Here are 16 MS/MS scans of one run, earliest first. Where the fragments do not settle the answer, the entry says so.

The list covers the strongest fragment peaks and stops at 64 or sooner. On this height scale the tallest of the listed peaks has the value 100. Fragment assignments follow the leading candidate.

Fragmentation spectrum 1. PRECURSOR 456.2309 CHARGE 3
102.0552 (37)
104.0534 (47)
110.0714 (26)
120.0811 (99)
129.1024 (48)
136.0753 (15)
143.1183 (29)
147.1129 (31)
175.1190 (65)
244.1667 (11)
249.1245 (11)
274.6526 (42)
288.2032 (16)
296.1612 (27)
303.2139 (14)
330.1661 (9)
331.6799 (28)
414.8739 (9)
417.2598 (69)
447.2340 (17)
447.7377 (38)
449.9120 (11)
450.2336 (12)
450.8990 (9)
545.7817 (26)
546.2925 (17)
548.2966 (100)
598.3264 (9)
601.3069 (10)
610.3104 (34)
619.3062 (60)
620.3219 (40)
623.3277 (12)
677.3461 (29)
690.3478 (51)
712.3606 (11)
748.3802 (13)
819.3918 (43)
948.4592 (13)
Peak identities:
y1 175.1190
y2 303.2139
y3 417.2598
y4 548.2966
y4^2 274.6526
y5 677.3461
y6 748.3802
y8 948.4592
y9^2 545.7817
y10^2 610.3104
b5 619.3062
b6 690.3478
b7 819.3918
y5-H2O^2 330.1661
b5-H2O 601.3069
a2 249.1245
parent-H2O^3 450.2336
Imm-E 102.0552
Imm-M 104.0534
Imm-F 120.0811
Candidates:
1) FEK[+14.0157]EAAEMNKR | 70%
2) FE[+14.0157]KEAAEMNKR | 15%
3) FEKE[+14.0157]AAEMNKR | 5%

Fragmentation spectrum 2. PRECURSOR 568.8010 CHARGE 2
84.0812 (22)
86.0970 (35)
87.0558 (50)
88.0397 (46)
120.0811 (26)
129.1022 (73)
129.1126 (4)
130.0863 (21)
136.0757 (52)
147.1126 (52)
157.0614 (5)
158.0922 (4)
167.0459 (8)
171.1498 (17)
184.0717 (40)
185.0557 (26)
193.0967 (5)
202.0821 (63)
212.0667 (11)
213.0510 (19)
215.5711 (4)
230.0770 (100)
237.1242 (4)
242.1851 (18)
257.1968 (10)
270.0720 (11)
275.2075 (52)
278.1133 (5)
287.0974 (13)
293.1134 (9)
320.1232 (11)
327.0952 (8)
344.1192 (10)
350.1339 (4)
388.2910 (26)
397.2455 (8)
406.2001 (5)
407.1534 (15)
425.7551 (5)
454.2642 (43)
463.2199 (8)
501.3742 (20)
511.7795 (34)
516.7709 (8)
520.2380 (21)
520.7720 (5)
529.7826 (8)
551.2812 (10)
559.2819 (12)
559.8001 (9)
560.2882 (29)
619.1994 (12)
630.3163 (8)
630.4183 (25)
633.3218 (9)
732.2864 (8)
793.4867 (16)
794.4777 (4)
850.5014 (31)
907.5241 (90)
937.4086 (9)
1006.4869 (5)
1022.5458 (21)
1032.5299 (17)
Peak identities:
y1 147.1126
y2 275.2075
y3 388.2910
y4 501.3742
y5 630.4183
y6 793.4867
y6^2 397.2455
y7 850.5014
y7^2 425.7551
y8 907.5241
y8^2 454.2642
y9 1022.5458
y9^2 511.7795
b2 230.0770
b3 287.0974
b4 344.1192
y1-H2O 129.1022
y1-NH3 130.0863
y2-H2O 257.1968
b2-H2O 212.0667
b2-NH3 213.0510
b3-NH3 270.0720
b4-NH3 327.0952
b6-NH3 619.1994
b7-NH3 732.2864
a1 87.0558
a2 202.0821
parent-H2O^2 559.8001
parent-NH3^2 560.2882
internal IK 242.1851
internal GGY 278.1133
internal YE 293.1134
internal GYE 350.1339
internal YEI 406.2001
internal GGYE 407.1534
internal GYEI 463.2199
Imm-K-NH3 84.0812
Imm-L/I 86.0970
Imm-Y 136.0757
Candidates:
1) NN[+0.9840]GGYEIIKK | 99%

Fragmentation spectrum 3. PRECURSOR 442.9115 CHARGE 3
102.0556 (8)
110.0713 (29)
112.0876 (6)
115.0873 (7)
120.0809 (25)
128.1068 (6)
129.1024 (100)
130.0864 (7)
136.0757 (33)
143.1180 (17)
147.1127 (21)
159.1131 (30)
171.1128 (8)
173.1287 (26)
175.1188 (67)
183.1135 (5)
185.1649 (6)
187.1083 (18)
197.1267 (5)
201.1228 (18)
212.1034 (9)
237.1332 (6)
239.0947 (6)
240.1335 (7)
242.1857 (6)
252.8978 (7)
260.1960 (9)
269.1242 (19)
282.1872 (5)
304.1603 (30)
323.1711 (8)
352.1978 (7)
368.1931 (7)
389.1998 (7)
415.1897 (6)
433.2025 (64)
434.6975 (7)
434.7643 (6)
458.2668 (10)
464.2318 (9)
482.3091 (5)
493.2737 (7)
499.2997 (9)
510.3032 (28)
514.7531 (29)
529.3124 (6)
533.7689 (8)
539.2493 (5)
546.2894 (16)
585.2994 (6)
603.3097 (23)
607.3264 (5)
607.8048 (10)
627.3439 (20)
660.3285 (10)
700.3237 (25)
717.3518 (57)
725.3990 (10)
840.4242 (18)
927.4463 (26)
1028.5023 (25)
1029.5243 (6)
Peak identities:
y1 175.1188
y2 304.1603
y3 433.2025
y4 546.2894
y5 603.3097
y6 717.3518
b2 242.1857
b5 510.3032
y3-H2O 415.1897
y5-H2O 585.2994
y6-NH3 700.3237
y10-H2O^2 533.7689
b5-NH3 493.2737
a5 482.3091
internal PNG 269.1242
internal PNGV 368.1931
Imm-E 102.0556
Imm-R-NH3 112.0876
Candidates:
1) KIPNGVNGLEER via the M+1 peak | 99%

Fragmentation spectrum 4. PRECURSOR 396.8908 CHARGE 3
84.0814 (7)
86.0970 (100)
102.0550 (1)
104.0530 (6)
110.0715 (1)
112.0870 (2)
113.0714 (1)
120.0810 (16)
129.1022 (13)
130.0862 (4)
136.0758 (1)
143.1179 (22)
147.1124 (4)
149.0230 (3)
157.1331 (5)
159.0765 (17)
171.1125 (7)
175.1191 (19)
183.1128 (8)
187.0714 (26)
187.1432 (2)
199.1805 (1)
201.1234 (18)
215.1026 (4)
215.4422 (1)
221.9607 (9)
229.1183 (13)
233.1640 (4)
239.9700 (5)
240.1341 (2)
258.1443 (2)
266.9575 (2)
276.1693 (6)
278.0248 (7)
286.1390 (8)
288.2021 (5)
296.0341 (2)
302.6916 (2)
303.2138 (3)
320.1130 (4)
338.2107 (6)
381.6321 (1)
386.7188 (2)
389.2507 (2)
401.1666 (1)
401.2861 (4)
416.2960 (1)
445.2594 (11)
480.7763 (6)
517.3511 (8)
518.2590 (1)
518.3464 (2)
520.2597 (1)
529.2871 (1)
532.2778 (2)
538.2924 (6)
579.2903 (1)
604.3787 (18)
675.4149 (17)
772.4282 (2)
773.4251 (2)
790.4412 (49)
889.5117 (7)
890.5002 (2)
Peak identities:
y1 175.1191
y3 416.2960
y4 517.3511
y5 604.3787
y5^2 302.6916
y6 675.4149
y6^2 338.2107
y7 790.4412
y8 889.5117
y8^2 445.2594
y9^2 480.7763
y10^2 538.2924
b2 229.1183
y7-H2O 772.4282
y7-H2O^2 386.7188
y10-H2O^2 529.2871
a2 201.1234
internal AV-CO 143.1179
internal AS 159.0765
internal AV 171.1125
internal DA 187.0714
internal VD 215.1026
internal DAV 286.1390
internal DAVD 401.1666
Imm-L/I 86.0970
Imm-R-NH3 112.0870
Candidates:
1) IDAVDASTVK[+14.0157]R | 65%

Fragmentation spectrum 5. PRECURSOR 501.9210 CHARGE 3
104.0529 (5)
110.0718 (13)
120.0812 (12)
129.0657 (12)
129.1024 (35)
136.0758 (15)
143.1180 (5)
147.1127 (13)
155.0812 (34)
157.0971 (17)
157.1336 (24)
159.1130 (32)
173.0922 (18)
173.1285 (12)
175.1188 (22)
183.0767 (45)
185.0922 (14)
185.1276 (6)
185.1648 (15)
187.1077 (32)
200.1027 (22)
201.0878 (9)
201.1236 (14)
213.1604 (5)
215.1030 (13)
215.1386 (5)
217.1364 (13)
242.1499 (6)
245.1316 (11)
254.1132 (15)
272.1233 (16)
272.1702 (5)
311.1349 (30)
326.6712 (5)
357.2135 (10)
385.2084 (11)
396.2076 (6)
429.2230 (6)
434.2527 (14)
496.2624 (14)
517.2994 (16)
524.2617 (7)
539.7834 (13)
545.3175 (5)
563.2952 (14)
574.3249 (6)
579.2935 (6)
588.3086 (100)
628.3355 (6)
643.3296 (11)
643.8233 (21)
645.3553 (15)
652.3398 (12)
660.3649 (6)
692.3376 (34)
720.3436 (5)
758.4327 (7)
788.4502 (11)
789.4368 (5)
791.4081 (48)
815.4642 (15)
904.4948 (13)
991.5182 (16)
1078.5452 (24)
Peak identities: none made
Candidates: not identified

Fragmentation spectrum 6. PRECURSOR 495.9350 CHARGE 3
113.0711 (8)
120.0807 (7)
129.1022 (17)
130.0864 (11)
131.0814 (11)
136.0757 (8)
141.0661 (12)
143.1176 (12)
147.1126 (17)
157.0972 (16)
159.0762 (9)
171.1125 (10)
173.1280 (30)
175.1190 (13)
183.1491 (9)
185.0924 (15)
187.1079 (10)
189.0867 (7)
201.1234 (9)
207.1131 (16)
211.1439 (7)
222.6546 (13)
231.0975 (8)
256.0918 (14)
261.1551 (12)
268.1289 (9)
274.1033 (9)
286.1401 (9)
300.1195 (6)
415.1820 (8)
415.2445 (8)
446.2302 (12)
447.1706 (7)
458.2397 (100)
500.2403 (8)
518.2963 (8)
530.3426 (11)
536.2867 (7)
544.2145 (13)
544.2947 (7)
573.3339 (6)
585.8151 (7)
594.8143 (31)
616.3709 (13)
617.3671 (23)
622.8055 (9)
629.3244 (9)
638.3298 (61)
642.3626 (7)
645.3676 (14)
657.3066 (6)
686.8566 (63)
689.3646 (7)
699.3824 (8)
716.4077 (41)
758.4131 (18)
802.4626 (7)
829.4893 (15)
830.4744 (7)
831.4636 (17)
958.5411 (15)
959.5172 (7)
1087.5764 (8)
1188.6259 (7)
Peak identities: none made
Candidates: unassigned

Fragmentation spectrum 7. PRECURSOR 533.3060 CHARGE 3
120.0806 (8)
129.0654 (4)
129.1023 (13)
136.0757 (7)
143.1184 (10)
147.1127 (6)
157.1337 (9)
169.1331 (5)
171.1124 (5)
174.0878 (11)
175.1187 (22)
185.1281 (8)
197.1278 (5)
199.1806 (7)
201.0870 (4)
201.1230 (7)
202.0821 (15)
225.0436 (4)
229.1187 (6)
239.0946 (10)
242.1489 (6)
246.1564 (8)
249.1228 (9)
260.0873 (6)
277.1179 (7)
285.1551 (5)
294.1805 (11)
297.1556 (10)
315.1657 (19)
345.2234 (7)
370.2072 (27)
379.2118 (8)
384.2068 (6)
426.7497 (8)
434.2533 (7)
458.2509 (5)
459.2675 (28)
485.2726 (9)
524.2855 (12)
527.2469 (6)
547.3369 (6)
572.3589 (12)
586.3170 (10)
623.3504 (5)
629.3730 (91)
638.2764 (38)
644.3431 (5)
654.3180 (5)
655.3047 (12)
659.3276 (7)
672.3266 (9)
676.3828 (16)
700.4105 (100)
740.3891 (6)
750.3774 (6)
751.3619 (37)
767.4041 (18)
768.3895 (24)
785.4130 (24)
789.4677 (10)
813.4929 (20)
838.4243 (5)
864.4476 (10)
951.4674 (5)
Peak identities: none made
Candidates: unknown

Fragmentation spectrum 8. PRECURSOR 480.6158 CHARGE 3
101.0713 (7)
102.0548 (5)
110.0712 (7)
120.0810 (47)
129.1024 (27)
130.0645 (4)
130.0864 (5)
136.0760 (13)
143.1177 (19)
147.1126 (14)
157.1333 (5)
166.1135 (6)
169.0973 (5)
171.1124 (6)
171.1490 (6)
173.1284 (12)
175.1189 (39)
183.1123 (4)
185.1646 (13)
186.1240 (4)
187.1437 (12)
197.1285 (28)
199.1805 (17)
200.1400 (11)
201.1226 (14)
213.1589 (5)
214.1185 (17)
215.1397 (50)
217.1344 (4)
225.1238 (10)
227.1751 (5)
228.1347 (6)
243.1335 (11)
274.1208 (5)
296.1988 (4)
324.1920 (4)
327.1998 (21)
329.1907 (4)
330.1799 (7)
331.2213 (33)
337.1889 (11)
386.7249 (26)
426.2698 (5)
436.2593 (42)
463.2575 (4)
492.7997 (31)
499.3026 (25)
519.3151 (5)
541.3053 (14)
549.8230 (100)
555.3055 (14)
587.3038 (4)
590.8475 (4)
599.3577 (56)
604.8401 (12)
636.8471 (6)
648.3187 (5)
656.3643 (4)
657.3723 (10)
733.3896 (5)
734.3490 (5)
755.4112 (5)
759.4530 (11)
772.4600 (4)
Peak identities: none made
Candidates: not identified

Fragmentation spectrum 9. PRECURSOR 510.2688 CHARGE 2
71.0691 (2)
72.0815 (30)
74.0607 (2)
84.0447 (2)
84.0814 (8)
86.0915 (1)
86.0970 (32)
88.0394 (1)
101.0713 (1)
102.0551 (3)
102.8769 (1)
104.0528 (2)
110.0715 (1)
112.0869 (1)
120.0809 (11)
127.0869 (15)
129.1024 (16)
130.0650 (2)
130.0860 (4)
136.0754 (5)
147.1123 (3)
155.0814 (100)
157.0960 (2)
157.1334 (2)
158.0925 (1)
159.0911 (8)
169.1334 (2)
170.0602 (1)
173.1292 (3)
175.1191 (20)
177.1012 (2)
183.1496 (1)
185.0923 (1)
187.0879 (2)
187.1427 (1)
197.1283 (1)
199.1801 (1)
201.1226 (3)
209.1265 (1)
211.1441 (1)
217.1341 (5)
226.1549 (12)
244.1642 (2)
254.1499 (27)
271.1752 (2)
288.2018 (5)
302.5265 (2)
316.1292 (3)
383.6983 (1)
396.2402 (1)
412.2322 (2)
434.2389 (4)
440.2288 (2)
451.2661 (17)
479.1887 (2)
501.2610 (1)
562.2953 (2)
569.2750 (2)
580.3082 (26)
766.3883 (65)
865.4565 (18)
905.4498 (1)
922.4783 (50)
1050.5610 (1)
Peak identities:
y1 175.1191
y2 288.2018
y3 451.2661
y4 580.3082
y5 766.3883
y5^2 383.6983
y6 865.4565
y7 922.4783
b2 155.0814
b3 254.1499
b4 440.2288
b5 569.2750
y1-NH3 158.0925
y2-NH3 271.1752
y3-NH3 434.2389
y4-H2O 562.2953
y7-NH3 905.4498
a2 127.0869
a3 226.1549
a4 412.2322
parent-H2O^2 501.2610
internal GV-CO 129.1024
internal GV 157.0960
internal WE 316.1292
internal WEY 479.1887
Imm-V 72.0815
Imm-E-H2O 84.0447
Imm-L/I 86.0970
Imm-E 102.0551
Imm-R-NH3 112.0869
Imm-Y 136.0754
Imm-W 159.0911
Candidates:
1) PGVWEYIR | 85%
2) PGVWEYLR | 15%

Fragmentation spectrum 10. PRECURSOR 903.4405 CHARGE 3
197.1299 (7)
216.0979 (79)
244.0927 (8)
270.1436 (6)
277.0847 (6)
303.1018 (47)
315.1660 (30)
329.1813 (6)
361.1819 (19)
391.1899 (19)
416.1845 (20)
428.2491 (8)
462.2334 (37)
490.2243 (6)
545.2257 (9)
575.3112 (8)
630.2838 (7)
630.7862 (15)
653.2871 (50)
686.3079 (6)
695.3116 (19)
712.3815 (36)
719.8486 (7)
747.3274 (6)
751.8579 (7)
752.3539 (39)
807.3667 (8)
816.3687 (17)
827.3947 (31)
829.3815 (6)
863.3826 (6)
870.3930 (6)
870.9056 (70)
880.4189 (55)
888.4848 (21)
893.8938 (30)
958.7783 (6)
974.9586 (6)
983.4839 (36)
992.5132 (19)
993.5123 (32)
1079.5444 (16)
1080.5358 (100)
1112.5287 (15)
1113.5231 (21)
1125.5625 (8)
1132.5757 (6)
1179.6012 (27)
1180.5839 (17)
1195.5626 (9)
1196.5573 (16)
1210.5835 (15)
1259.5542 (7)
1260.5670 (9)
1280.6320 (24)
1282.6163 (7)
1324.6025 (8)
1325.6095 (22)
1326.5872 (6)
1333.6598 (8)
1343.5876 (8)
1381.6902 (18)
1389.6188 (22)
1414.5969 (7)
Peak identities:
y3 361.1819
y4 490.2243
y5 653.2871
y6 752.3539
y9 1080.5358
y10 1179.6012
y11 1280.6320
y12 1381.6902
b2 216.0979
b3 315.1660
b4 462.2334
b7 827.3947
b11 1326.5872
internal TIN 329.1813
internal VTIN 428.2491
Candidates:
1) SQVFTTYQDQQTTVTINVYEGER via the M+1 peak | 98%

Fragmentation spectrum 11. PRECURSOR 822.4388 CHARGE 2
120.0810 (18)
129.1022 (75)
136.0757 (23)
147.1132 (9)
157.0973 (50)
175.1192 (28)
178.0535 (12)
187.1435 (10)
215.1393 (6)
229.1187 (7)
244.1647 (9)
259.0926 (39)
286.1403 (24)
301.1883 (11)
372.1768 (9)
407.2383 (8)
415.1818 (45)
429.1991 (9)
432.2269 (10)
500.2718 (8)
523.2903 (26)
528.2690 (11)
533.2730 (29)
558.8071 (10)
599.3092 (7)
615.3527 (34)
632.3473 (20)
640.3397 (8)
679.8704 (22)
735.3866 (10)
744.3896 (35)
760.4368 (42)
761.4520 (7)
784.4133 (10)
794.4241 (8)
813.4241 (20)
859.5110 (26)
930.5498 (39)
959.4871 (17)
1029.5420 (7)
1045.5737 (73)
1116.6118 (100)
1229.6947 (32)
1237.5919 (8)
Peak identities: none made
Candidates: unknown

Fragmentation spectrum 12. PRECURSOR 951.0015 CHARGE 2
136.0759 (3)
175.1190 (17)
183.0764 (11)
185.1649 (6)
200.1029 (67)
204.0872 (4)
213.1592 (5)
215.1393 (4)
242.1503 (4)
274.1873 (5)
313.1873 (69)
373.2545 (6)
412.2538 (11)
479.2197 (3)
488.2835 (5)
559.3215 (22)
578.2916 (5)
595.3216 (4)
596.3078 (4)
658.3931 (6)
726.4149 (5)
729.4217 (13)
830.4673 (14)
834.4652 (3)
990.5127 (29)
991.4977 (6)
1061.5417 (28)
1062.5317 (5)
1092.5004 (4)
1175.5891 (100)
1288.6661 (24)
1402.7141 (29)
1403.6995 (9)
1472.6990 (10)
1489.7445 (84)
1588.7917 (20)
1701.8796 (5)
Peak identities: none made
Candidates: no reliable match

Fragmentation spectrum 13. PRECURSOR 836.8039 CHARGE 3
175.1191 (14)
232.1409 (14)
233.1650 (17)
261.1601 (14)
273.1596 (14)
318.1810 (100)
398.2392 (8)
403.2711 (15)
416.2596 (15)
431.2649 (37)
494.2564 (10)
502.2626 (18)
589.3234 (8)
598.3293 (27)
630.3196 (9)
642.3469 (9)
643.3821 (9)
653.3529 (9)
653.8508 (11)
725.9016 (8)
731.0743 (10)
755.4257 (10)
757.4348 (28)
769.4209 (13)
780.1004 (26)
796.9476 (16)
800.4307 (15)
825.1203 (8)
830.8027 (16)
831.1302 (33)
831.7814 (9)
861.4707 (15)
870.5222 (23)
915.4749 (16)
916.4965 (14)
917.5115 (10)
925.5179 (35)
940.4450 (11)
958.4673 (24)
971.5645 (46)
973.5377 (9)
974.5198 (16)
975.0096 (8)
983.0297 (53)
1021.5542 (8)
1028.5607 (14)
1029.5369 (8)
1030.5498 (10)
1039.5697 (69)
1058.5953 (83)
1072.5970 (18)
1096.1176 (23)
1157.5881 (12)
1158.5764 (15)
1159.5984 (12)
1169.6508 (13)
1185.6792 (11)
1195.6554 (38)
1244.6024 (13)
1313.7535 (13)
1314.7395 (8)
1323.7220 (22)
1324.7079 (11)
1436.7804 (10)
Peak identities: none made
Candidates: unassigned

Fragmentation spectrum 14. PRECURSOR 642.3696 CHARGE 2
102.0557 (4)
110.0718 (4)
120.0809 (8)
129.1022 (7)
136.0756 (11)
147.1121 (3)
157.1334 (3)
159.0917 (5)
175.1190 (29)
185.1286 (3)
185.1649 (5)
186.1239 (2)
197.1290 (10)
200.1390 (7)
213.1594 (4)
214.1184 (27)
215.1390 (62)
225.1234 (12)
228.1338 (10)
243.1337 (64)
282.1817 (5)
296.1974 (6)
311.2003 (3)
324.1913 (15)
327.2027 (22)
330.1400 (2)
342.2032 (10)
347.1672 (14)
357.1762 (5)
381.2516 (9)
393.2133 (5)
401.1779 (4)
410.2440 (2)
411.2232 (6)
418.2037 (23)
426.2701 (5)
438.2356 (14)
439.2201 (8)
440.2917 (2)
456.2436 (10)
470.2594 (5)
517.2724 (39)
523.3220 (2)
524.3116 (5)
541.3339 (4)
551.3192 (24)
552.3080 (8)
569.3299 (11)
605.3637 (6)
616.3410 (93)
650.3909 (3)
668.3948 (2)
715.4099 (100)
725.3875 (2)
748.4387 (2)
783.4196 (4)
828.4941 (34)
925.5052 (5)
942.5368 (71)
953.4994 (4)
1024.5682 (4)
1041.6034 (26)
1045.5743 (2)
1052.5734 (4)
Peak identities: none made
Candidates: unknown

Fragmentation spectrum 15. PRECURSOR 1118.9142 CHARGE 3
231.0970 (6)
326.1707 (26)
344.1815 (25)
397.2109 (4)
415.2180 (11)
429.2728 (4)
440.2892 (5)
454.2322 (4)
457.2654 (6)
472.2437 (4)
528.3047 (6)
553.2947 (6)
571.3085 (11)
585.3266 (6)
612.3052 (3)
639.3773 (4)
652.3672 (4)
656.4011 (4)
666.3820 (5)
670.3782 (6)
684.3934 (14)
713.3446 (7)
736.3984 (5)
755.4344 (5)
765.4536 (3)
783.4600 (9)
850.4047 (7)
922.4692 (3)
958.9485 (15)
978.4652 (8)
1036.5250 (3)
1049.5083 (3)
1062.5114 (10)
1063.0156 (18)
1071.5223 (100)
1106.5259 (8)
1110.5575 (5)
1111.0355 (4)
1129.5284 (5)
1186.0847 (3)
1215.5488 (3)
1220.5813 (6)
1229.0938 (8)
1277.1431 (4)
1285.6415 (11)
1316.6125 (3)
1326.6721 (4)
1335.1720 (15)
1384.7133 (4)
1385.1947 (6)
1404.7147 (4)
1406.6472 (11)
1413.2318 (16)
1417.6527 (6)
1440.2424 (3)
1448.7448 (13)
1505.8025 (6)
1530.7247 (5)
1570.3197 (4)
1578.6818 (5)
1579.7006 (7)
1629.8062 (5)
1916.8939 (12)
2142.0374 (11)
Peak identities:
y5 612.3052
y6 713.3446
y7 850.4047
y9 978.4652
y10 1049.5083
y11 1106.5259
y12 1220.5813
y13 1406.6472
y15 1578.6818
y18 1916.8939
y18^2 958.9485
y20 2142.0374
y20^2 1071.5223
y23^2 1229.0938
y24^2 1285.6415
y25^2 1335.1720
y26^2 1384.7133
y27^2 1413.2318
y28^2 1448.7448
b3 344.1815
b4 457.2654
b5 528.3047
b6 585.3266
b7 684.3934
b8 783.4600
y20-H2O^2 1062.5114
y20-NH3^2 1063.0156
y24-NH3^2 1277.1431
y25-NH3^2 1326.6721
y27-NH3^2 1404.7147
y28-NH3^2 1440.2424
b3-H2O 326.1707
b7-H2O 666.3820
b8-H2O 765.4536
a4 429.2728
a7 656.4011
internal TE 231.0970
internal TEIA 415.2180
Candidates:
1) ITEIAGVVLSLDPKPIQGDWNGAGAHTNYSTK via the M+2 peak | 99%

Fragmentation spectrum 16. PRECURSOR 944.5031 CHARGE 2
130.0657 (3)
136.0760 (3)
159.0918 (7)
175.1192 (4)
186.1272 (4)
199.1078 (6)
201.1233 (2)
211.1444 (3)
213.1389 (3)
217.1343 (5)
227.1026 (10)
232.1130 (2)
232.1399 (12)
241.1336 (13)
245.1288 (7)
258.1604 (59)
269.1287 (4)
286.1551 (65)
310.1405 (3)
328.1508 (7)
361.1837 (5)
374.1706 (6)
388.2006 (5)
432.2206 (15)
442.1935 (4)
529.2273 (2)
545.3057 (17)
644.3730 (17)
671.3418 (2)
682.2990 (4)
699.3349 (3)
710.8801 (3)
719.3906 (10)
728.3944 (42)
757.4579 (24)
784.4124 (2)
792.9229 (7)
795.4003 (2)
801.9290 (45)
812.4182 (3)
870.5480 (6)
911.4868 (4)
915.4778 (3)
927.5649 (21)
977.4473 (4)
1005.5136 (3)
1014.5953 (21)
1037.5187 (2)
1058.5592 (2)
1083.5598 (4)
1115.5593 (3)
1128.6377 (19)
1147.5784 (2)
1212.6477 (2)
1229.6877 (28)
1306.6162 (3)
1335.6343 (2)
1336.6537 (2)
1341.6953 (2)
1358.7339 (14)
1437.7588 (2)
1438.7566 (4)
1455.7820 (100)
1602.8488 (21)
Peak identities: none made
Candidates: no peptide assigned

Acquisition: The digest was prepared with trypsin. The instrument in this experiment was Q Exactive HF.